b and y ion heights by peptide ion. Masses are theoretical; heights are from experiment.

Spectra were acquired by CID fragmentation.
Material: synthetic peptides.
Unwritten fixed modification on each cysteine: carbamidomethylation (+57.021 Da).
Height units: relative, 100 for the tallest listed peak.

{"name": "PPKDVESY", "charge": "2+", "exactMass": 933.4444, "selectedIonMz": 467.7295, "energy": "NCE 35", "mz_values": [182.081,269.113,323.208,333.676,377.193,398.156,419.203,438.235,497.224,537.303,666.346,740.346,753.378,837.399], "intensity_values": [61,75,8,5,43,2,23,17,2,15,100,5,68,49], "label": ["y1","y2","b3","b6++","b7++","y3","y7++","b4","y4","b5","b6","y6","b7","y7"]}

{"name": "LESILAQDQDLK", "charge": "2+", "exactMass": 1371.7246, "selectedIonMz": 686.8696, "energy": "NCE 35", "mz_values": [243.134,260.197,330.166,375.224,409.206,443.250,465.748,503.282,522.290,556.334,565.806,618.309,627.371,630.328,746.368,755.430,817.405,870.457,930.489,998.515,1043.573,1113.542,1130.605,1226.626], "intensity_values": [12,6,10,13,7,14,2,11,8,21,15,31,14,15,47,9,100,10,68,8,12,15,44,14], "label": ["b2","y2","b3","y3","y7++","b4","y8++","y4","y9++","b5","y10++","y5","b6","y11++","y6","b7","y7","b8","y8","b9","y9","b10","y10","b11"]}

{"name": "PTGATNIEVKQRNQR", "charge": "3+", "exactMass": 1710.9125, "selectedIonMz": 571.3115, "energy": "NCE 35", "mz_values": [199.108,327.166,464.775,529.297,542.257,585.839,642.860,693.384,728.903,757.413,807.937], "intensity_values": [3,1,8,2,2,2,7,13,5,92,100], "label": ["b2","b4","y7++","y8++","b6","y9++","y10++","y11++","y12++","y13++","y14++"]}

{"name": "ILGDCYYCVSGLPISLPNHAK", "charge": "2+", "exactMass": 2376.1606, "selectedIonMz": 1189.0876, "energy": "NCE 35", "mz_values": [355.209,566.305,679.389,722.318,766.421,879.505,885.381,909.964,976.557,989.979,1045.412,1047.493,1076.004,1080.516,1089.641,1116.035,1132.546,1144.480,1146.663,1231.512,1233.695,1288.534,1332.763,1401.618,1492.794,1498.671,1611.755,1655.857,1698.787,1811.871,1818.921], "intensity_values": [1,24,5,2,15,1,5,2,100,14,4,3,14,13,7,6,15,11,22,2,38,9,12,23,20,2,4,9,1,4,3], "label": ["y3","y5","y6","b6","y7","y8","b7","y16++","y9","y17++","b8","y18++","y19++","b19++","y10","b20++","y20++","b9","y11","b10","y12","b11","y13","b12","y14","b13","b14","y15","b15","b16","y16"]}

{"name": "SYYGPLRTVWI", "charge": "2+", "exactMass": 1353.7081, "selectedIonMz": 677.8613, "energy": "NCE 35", "mz_values": [251.103,318.181,414.166,417.250,419.216,442.771,469.740,471.187,518.297,519.274,552.814,568.240,612.314,634.345,787.482,837.425,884.535,938.473,941.557,1037.542,1104.620,1223.621], "intensity_values": [4,24,4,5,2,7,2,10,5,7,41,6,100,17,7,7,16,2,18,76,5,5], "label": ["b2","y2","b3","y3","b7++","y7++","b8++","b4","y4","b9++","y9++","b5","b10++","y10++","y6","b7","y7","b8","y8","b9","y9","b10"]}

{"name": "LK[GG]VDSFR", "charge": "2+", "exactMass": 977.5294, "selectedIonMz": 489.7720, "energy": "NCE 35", "mz_values": [175.119,322.187,356.229,409.219,433.230,455.298,524.246,570.325,623.315,657.357,804.425,865.453], "intensity_values": [2,3,21,21,32,11,25,8,100,1,2,3], "label": ["y1","y2","b2","y3","y6++","b3","y4","b4","y5","b5","b6","y6"]}

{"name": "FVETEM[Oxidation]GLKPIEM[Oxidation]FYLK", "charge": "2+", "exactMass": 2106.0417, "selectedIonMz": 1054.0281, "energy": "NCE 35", "mz_values": [423.260,570.329,606.277,677.876,717.364,751.393,753.312,769.367,810.334,815.915,842.902,846.407,866.438,923.418,924.433,930.960,959.491,980.494,980.975,1056.543,1184.638,1261.650,1297.722,1354.744,1390.692,1501.779,1537.728,1684.796,1847.859,1960.943], "intensity_values": [25,25,12,19,38,38,12,12,19,6,19,50,100,81,38,69,12,6,38,38,94,31,12,56,44,25,12,12,19,12], "label": ["y3","y4","b5","y11++","y5","y12++","b6","b13++","b7","y13++","b14++","y6","y14++","b8","b15++","y15++","y7","y16++","b16++","y8","y9","b11","y10","y11","b12","y12","b13","b14","b15","b16"]}

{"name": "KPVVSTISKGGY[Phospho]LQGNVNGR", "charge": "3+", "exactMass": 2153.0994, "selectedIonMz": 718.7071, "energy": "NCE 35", "mz_values": [226.155,232.140,308.662,325.223,346.183,363.231,372.691,406.747,424.292,429.233,445.252,470.795,499.306,511.324,527.816,550.748,559.295,579.259,607.769,612.372,616.316,649.331,671.817,705.873,725.456,744.375,769.903,771.875,798.413,812.488,822.399,855.435,857.459,865.915,904.969,915.449,940.583,961.990,964.983,990.501,997.604,1013.510,1100.488,1157.510,1214.531,1297.655,1429.658], "intensity_values": [3,3,3,5,7,2,3,2,10,1,6,5,2,3,3,1,8,3,6,10,47,15,13,22,8,26,22,13,5,9,12,5,21,41,5,68,12,3,32,2,2,100,2,5,17,1,2], "label": ["b2","y2","y6++","b3","y3","b7++","y7++","b8++","b4","y8++","y4","b9++","b10++","b5","b11++","y9++","y5","y10++","y11++","b6","y6","b12++","y12++","b13++","b7","y7","b14++","y14++","b15++","b8","y15++","b16++","y8","y16++","b17++","y17++","b9","b18++","y18++","b19++","b10","y19++","y9","y10","y11","b12","y13"]}

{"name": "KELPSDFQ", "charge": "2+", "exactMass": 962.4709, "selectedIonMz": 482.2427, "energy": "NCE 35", "mz_values": [147.076,258.145,294.145,371.229,409.172,468.282,496.204,555.314,593.257,670.341,706.341,817.409,835.383], "intensity_values": [7,4,12,90,4,8,4,4,100,16,7,34,2], "label": ["y1","b2","y2","b3","y3","b4","y4","b5","y5","b6","y6","b7","y7"]}

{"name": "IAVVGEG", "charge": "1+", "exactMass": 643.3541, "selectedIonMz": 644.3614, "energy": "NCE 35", "mz_values": [185.128,205.082,262.103,284.197,361.172,383.265,440.287,460.240,531.277,569.329], "intensity_values": [2,1,2,18,32,31,17,14,3,100], "label": ["b2","y2","y3","b3","y4","b4","b5","y5","y6","b6"]}

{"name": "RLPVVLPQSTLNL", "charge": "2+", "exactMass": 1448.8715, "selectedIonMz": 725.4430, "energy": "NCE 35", "mz_values": [246.145,270.192,359.229,460.277,466.314,546.332,547.309,565.382,602.874,659.896,675.367,678.466,772.420,775.519,885.504,903.577,984.572,990.609,1091.657,1180.694,1204.741], "intensity_values": [4,3,2,1,13,3,3,30,15,22,5,100,82,1,24,7,10,5,6,6,20], "label": ["y2","b2","y3","y4","b4","b10++","y5","b5","b11++","b12++","y6","b6","y7","b7","y8","b8","y9","b9","b10","y11","b11"]}